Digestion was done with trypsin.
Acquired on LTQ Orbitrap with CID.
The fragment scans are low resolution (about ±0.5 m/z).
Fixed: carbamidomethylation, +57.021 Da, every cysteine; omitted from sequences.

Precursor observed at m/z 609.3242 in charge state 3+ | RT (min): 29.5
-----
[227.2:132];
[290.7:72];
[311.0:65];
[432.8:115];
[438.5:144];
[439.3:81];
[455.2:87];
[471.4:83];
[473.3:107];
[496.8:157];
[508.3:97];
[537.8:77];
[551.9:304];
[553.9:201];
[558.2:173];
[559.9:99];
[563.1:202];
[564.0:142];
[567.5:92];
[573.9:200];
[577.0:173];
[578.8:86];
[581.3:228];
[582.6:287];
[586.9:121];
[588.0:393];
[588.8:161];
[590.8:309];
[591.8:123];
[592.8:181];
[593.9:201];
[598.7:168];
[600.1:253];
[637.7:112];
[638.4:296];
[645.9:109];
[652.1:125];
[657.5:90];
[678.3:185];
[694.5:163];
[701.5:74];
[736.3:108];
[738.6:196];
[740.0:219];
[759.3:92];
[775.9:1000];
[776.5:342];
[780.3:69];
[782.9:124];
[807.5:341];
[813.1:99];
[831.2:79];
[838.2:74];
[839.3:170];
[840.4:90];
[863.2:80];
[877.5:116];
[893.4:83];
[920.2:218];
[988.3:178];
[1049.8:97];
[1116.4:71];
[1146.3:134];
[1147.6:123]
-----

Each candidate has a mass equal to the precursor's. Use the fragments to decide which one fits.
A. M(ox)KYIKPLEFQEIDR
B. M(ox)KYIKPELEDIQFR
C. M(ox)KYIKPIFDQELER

(B)
Looking at matched b and y ions, we get 10 for A, 13 for B and 10 for C.

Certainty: 0.99
Peak labels:
mz,ion
551.9,b4
563.1,y4
573.9,y9(2+)
637.7,y10(2+)
678.3,y5
694.5,y11(2+)
759.3,b6-H2O
775.9,y12(2+)
807.5,y6
920.2,y7
1146.3,y9